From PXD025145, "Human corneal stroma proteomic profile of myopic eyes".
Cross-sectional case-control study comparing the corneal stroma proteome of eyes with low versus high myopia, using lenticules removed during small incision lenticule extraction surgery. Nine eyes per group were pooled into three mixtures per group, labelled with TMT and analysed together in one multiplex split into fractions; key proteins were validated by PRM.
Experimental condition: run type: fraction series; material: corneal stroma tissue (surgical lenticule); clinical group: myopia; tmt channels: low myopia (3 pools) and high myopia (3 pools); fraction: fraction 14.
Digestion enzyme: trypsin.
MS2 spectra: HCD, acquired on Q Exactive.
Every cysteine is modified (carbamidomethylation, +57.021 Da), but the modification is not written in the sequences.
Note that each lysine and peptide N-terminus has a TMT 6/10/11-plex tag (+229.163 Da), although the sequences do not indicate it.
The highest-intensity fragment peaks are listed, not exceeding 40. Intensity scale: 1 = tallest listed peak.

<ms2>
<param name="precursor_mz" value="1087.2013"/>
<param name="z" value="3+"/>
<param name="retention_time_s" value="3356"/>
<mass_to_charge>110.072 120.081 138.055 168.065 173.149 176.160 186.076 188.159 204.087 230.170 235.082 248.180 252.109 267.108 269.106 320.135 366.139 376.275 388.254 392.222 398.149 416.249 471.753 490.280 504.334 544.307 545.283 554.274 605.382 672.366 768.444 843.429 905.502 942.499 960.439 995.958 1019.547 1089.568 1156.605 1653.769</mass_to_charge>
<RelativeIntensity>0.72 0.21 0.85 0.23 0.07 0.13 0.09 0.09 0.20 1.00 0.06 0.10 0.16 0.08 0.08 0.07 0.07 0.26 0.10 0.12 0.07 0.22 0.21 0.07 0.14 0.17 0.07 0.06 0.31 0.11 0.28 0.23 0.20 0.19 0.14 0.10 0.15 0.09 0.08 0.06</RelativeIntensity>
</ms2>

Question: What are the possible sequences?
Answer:
- WQQGNVFSCSVMHEALHNHYTQK, probability 99%

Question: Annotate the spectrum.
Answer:
imm H 110.072
imm F 120.081
intact tag 230.170
internal HN 252.109
internal HE 267.108
internal MH 269.106
y1 376.275
a1 388.254
internal MHE 398.149
b1 416.249
y2 504.334
b2 544.307
y3 605.382
b3 672.366
y4 768.444
b5 843.429
y5 905.502
b6 942.499
b14^2 960.439
b15^2 995.958
y6 1019.547
b7 1089.568
y7 1156.605
b12 1653.769

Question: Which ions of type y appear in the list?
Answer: y1, y2, y3, y4, y5, y6 and y7.

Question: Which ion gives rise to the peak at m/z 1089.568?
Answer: m/z 1089.568 is due to b7, that is, the first 7 residues (WQQGNVF), charge 1+.

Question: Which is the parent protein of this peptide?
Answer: Immunoglobulin gamma-1 heavy chain (P0DOX5), residues 419 to 441; it is shared, with other genes numbering 2.

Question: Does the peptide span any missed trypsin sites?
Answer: It has none.